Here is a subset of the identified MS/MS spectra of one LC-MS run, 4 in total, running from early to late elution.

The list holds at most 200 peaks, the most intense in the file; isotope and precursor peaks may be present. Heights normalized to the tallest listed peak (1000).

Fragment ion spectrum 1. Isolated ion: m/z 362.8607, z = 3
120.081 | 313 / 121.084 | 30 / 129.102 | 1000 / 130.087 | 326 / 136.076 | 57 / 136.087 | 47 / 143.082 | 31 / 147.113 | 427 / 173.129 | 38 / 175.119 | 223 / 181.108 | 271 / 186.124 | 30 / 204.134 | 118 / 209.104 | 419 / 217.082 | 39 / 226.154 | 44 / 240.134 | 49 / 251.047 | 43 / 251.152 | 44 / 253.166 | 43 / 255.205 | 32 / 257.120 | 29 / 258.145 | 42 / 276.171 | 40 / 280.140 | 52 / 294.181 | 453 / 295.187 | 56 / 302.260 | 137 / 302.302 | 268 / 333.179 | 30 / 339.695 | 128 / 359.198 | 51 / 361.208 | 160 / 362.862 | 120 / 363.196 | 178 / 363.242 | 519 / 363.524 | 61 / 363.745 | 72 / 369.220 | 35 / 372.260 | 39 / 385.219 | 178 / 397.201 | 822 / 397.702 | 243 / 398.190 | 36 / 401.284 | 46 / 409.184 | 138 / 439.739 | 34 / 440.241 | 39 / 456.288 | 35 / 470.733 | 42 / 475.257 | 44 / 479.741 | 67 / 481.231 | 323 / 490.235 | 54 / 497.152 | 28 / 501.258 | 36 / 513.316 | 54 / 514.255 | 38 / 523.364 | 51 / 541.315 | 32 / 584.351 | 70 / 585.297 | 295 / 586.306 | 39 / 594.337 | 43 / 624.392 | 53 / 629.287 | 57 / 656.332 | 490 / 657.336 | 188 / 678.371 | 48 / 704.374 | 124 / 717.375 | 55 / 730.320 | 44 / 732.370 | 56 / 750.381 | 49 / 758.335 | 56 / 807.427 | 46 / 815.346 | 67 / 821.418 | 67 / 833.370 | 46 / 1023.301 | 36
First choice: HAAELRDFK
Confidence: very strong, 99%
Other candidates: none in contention
Matched peaks: 120.08: imm(F) | 121.08: imm(F) isotope | 129.10: y1-H2O | 130.09: y1-NH3 | 143.08: AA internal | 147.11: y1 | 181.11: a2 | 209.10: b2 | 276.17: y2-H2O | 280.14: b3 | 294.18: y2 | 295.19: y2 isotope | 339.70: y5++ | 362.86: precursor+++ | 385.22: LRD internal | 397.20: b7++ | 397.70: b7++ isotope | 409.18: b4 | 439.74: y7++ | 470.73: b8++ | 475.26: y8++ | 678.37: b6 | 807.43: y6

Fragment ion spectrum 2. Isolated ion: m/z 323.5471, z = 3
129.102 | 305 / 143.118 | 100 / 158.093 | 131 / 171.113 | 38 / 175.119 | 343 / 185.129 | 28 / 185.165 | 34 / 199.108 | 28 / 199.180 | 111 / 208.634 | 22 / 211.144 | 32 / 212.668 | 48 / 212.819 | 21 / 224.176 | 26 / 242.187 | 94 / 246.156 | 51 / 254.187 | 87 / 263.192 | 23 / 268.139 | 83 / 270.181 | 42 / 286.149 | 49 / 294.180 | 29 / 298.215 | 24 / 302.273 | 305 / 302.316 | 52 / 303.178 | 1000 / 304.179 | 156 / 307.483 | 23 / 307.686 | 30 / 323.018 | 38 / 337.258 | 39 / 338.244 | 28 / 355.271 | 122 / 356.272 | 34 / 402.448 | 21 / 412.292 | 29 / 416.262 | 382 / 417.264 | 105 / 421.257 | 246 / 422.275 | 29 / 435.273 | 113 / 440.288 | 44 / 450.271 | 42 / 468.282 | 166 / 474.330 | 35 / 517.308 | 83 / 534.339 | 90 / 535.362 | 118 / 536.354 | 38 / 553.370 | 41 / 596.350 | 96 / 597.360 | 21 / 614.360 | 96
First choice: LKLPTLGAR
Confidence: strong, 95%
Other candidates: none in contention
Matched peaks: 143.12: LG-CO internal | 158.09: y1-NH3 | 171.11: LG internal | 175.12: y1 | 199.11: PT internal | 208.63: y4++ | 211.14: LP internal | 224.18: b2-H2O | 242.19: b2 | 246.16: y2 | 286.15: y3-NH3 | 303.18: y3 | 304.18: y3 isotope | 307.69: y6++ | 337.26: b3-H2O | 338.24: b3-NH3 | 355.27: b3 | 356.27: b3 isotope | 416.26: y4 | 417.26: y4 isotope | 440.29: KLPT internal | 517.31: y5 | 535.36: b5-H2O | 553.37: b5 | 596.35: y6-H2O | 614.36: y6

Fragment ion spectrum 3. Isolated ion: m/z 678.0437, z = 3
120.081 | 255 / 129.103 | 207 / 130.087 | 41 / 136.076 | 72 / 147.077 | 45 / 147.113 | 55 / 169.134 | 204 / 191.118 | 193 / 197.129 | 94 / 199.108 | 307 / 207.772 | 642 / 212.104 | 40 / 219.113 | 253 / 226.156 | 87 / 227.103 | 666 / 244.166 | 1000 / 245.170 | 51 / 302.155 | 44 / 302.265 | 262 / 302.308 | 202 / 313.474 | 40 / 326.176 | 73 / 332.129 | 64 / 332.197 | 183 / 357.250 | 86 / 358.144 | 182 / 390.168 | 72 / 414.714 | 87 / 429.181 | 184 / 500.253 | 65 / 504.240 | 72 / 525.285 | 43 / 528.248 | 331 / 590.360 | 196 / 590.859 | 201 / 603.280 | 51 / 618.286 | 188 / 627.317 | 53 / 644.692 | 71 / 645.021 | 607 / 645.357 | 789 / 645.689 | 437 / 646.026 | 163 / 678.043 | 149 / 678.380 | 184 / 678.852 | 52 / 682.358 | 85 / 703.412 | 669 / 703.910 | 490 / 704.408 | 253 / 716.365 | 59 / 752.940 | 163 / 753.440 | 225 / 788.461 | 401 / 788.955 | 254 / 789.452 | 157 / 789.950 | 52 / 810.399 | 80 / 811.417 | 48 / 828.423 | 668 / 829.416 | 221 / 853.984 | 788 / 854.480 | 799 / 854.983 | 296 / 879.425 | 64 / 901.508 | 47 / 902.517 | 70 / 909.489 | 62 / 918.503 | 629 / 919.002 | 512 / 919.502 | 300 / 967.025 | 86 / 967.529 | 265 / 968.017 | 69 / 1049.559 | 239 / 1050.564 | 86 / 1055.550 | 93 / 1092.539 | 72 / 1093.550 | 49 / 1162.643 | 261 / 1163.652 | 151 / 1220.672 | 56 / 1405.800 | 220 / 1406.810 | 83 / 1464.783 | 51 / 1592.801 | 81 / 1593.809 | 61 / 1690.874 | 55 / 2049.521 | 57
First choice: VPEMAVPEVRLPEVELPK
Confidence: very strong, 99%
Other candidates: none in contention
Matched peaks: 129.10: y1-H2O | 130.09: y1-NH3 | 147.11: y1 | 169.13: a2 | 197.13: b2 | 226.16: y2-H2O | 244.17: y2 | 245.17: y2 isotope | 302.16: MAV internal | 326.18: b3 | 332.13: EMA internal | 357.25: y3 | 358.14: PEM internal | 429.18: PEMA internal | 500.25: a5 | 528.25: b5 | 590.36: y10++ | 590.86: y10++ isotope | 627.32: b6 | 645.02: y17+++ | 645.36: y17+++ isotope | 645.69: y17+++ 2nd isotope | 646.03: y17+++ 3rd isotope | 678.04: precursor+++ | 678.38: precursor+++ isotope | 703.41: y12++ | 703.91: y12++ isotope | 704.41: y12++ 2nd isotope | 752.94: y13++ | 753.44: y13++ isotope | 788.46: y14++ | 788.96: y14++ isotope | 789.45: y14++ 2nd isotope | 789.95: y14++ 3rd isotope | 853.98: y15++ | 854.48: y15++ isotope | 854.98: y15++ 2nd isotope | 909.49: y16-H2O++ | 918.50: y16++ | 919.00: y16++ isotope | 919.50: y16++ 2nd isotope | 967.03: y17++ | 1405.80: y12 | 1406.81: y12 isotope

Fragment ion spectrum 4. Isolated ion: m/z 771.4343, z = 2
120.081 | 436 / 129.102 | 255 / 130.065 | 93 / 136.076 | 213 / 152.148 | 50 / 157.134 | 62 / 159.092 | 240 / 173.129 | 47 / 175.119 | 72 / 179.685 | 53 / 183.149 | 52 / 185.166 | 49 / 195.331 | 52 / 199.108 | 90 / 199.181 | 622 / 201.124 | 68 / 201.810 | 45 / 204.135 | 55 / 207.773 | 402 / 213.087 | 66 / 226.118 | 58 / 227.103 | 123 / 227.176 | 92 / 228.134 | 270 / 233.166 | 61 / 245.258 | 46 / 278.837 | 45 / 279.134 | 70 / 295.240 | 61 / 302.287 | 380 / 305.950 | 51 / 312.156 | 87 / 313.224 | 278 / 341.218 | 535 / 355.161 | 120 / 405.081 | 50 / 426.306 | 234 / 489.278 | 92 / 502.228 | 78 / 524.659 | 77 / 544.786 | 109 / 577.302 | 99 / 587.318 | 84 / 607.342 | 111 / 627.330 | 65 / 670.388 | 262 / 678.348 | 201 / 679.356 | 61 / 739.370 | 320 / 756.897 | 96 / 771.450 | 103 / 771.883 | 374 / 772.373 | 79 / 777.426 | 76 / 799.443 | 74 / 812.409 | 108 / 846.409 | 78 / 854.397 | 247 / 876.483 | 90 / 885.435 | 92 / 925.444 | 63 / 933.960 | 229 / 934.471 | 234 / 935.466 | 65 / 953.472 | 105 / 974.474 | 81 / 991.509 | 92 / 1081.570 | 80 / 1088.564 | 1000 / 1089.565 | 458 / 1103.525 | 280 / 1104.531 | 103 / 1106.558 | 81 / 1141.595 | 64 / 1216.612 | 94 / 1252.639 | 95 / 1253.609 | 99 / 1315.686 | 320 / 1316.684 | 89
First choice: LIGGLPDVVTIMEGK
Confidence: very strong, 99%
Other candidates: none in contention
Matched peaks: 129.10: y1-H2O | 199.18: a2 | 204.14: y2 | 227.18: b2 | 228.13: IGG internal | 312.16: PDV internal | 313.22: a4 | 341.22: b4 | 544.79: y10++ | 577.30: y5 | 678.35: y6 | 679.36: y6 isotope | 777.43: y7 | 876.48: y8 | 974.47: y9-NH3 | 991.51: y9 | 1088.56: y10 | 1089.57: y10 isotope | 1315.69: y13 | 1316.68: y13 isotope
Probable second peptide in the scan: FLVHDSFWALPEQFLGNKVDSYGGSLR/4 at m/z 771.39, with 175.12: y1 | 489.28: y5 | 739.37: y7 | 846.41: b7 | 854.40: y8 | 953.47: y9 | 1103.53: b9 | 1216.61: b10

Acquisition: Species sampled: Homo sapiens. The sample: material: sural nerve. Proteins were cut into peptides with trypsin. Spectra from Q Exactive HF, fragmentation method HCD.